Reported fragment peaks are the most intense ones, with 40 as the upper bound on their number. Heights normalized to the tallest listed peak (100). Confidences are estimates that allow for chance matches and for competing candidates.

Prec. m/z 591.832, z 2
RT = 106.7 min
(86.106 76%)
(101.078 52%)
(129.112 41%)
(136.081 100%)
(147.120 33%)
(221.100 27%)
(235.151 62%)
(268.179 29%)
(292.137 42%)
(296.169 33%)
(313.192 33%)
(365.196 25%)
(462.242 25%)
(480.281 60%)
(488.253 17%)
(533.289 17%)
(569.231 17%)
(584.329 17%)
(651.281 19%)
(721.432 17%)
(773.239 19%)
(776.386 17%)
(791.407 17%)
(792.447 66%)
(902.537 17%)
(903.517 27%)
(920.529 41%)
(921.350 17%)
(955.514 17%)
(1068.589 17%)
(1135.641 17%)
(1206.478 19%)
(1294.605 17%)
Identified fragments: 480.281 -> y4, 721.432 -> y6, 792.447 -> y7, 920.529 -> y8, 462.242 -> b4, 296.169 -> y5-NH3++, 903.517 -> y8-NH3, 235.151 -> a2
Best match: VYQAIQYGIK - fairly high, 90%
Mods: none
Chemical formula: C56H87N13O15
Theoretical neutral mass: 1181.6445 Da
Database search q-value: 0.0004
Source protein: Ribonuclease J (rnj, P56185)

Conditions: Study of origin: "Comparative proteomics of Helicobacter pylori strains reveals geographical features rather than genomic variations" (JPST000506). Experimental condition: organism: Helicobacter pylori. The peptides come from proteins digested with trypsin.